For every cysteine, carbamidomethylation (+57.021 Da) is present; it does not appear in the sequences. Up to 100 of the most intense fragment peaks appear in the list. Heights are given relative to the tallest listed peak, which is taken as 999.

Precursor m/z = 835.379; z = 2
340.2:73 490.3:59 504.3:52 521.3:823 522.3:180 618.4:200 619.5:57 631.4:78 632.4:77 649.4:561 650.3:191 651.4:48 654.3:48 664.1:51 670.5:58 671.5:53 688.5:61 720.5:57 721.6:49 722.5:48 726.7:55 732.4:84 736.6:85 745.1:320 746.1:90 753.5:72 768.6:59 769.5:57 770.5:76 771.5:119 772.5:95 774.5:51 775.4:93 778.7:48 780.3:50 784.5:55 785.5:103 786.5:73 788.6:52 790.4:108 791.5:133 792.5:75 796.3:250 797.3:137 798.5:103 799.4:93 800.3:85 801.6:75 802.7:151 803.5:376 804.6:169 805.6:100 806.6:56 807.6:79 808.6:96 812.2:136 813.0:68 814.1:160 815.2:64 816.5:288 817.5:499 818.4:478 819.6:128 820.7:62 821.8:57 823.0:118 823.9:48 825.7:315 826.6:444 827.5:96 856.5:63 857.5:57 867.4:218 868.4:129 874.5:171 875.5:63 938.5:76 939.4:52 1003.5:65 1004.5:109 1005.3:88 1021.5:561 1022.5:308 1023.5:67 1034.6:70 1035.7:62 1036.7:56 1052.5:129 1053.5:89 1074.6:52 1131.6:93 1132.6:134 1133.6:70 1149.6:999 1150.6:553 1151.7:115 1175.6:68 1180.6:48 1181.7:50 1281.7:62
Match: M(ox)LQTQNAAFQPNQY
Posterior probability: 99%
Runners-up: none close
Modified residues: oxidation on M1; Calculated mass: 1668.7566 Da; Share of listed intensity explained: 55%; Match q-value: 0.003; Cleavage: one end was not made by the enzyme
Marked peaks: y4 521.3, y5 649.4, y6 796.3, y7 867.4, y8 938.5, y9 1052.5, y10 1180.6, y11 1281.7, b4 490.3, b5 618.4, b6 732.4, b7 803.5, b8 874.5, b9 1021.5, b10 1149.6, y4-NH3 504.3, y5-H2O 631.4, b7-H2O 785.5, b8-H2O 856.5, b9-H2O 1003.5, b9-NH3 1004.5, b10-H2O 1131.6, b10-NH3 1132.6, parent-H2O²⁺ 826.6, y4 iso1 522.3, b5 iso1 619.5, y5 iso1 650.3, y6 iso1 797.3, b7 iso1 804.6, y7 iso1 868.4, b8 iso1 875.5, y8 iso1 939.4, b9-NH3 iso1 1005.3, b9 iso1 1022.5, y9 iso1 1053.5, b10-NH3 iso1 1133.6, b10 iso1 1150.6

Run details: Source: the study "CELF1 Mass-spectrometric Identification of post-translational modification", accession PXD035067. The sample under study is from Homo sapiens. Conditions of this sample: strain: MCF-10A; material: cells, GFP-CELF1 immunoprecipitate gel band; genotype: overexpression of GFP-tagged wild-type CELF1; extract: trypsin digest. Proteins were subjected to digestion with trypsin. The peptide ions were fragmented by CID; the mass spectrometer was Orbitrap Fusion Lumos. Fragment masses are of low resolution, good to about 0.5 m/z.